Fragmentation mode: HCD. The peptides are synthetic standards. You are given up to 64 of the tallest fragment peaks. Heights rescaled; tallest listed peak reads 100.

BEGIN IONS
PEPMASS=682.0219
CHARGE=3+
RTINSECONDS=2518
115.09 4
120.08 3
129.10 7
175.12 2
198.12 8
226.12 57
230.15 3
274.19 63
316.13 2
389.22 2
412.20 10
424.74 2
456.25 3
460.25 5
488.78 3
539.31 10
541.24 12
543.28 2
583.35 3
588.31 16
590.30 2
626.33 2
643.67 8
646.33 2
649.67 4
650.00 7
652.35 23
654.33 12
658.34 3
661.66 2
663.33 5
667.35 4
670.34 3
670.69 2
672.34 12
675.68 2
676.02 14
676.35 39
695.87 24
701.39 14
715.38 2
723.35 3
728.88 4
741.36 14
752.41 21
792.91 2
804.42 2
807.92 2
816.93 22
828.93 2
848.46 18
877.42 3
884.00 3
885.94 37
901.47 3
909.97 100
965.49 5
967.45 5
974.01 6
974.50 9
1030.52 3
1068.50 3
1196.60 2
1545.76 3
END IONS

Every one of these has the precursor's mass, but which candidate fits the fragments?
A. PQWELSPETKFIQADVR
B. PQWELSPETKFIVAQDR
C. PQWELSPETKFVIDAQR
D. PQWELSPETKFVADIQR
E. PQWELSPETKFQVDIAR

Option A.

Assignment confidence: 99%
Interpreted peaks:
- 120.08: imm F
- 175.12: y1+
- 198.12: a2+
- 226.12: b2+
- 230.15: int. TK
- 274.19: y2+
- 316.13: int. WE
- 389.22: y3+
- 412.20: b3+
- 424.74: y7++
- 456.25: int. PETK
- 460.25: y4+
- 488.78: y8++
- 539.31: y9++
- 541.24: b4+
- 588.31: y5+
- 649.67: y16+++
- 650.00: y16+++ M+1
- 652.35: y11++
- 654.33: b5+
- 663.33: b11-H2O++
- 672.34: b11++
- 676.02: parent-H2O+++
- 676.35: parent-NH3+++
- 695.87: y12++
- 701.39: y6+
- 723.35: b6-H2O+
- 728.88: b12++
- 741.36: b6+
- 752.41: y13++
- 792.91: b13++
- 807.92: y14-H2O++
- 816.93: y14++
- 848.46: y7+
- 877.42: b15-NH3++
- 885.94: b15++
- 901.47: y15-NH3++
- 909.97: y15++
- 965.49: y16-NH3++
- 967.45: b8+
- 974.01: y16++
- 974.50: y16++ M+1
- 1068.50: b9+
- 1196.60: b10+